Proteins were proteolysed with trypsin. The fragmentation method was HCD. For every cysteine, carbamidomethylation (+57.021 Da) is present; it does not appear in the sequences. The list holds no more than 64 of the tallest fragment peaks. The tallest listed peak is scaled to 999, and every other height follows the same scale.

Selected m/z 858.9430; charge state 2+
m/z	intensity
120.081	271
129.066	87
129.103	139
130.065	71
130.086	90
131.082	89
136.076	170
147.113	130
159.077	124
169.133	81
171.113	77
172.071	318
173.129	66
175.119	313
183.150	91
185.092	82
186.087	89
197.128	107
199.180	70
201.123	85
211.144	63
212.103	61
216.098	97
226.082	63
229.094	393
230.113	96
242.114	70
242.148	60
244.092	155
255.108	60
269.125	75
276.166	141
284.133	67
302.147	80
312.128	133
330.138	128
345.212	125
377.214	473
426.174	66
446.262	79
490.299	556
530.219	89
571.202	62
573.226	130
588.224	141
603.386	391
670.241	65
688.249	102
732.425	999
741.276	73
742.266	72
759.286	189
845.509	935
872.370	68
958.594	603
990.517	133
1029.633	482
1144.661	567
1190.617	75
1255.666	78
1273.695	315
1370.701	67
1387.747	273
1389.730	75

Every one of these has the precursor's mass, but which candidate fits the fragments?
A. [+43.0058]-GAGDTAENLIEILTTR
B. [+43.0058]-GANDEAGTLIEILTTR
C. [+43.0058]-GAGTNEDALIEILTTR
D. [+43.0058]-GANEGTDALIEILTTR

It is C, [+43.0058]-GAGTNEDALIEILTTR.

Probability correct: 99%
Peak annotations: internal-AG (129.066), internal-GT-28 (131.082), internal-GT (159.077), b2 (172.071), y1 (175.119), internal-AGT-18 (212.103), internal-TN (216.098), internal-NE-18 (226.082), b3 (229.094), internal-AGT (230.113), internal-NE (244.092), y2 (276.166), a4 (302.147), b4-18 (312.128), b4 (330.138), y3 (377.214), b5-18 (426.174), y4 (490.299), b6 (573.226), y5 (603.386), b7-18 (670.241), b7 (688.249), y6 (732.425), b8-18 (741.276), b8-17 (742.266), b8 (759.286), y7 (845.509), b9 (872.370), y8 (958.594), y9 (1029.633), y10 (1144.661), y11 (1273.695), y12-17 (1370.701), y12 (1387.747)